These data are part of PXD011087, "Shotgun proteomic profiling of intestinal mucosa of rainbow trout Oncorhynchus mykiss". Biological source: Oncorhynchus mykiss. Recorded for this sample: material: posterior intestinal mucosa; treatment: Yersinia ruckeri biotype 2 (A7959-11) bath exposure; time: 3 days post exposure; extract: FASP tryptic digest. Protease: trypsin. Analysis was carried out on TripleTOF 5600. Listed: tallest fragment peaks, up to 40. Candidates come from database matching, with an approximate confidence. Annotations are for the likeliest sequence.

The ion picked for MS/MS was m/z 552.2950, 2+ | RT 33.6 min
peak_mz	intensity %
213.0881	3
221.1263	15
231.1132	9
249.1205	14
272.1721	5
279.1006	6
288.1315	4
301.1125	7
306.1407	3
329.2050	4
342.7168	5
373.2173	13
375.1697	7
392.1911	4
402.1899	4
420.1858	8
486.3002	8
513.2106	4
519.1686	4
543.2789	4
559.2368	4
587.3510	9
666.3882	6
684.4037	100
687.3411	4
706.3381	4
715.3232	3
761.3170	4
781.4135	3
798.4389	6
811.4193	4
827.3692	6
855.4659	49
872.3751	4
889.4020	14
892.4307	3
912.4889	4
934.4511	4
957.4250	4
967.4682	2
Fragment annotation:
272.1721,y2
373.2173,y3
486.3002,y4
587.3510,y5
684.4037,y6
798.4389,y7
855.4659,y8
249.1205,b2
306.1407,b3
420.1858,b4
666.3882,y6-H2O
781.4135,y7-NH3
231.1132,b2-H2O
288.1315,b3-H2O
221.1263,a2
392.1911,a4
543.2789,p-H2O 2+
Best candidate: FTGNPTITPR, firm, 99%
Modifications: none
Backbone bonds with an ion: 7 of 9
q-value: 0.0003
Source protein: Polyamine oxidase (GSONMT00034131001, A0A060Y2S9)
Position in protein: 404-413
Residues the ladder does not order: F1-T2, P9-R10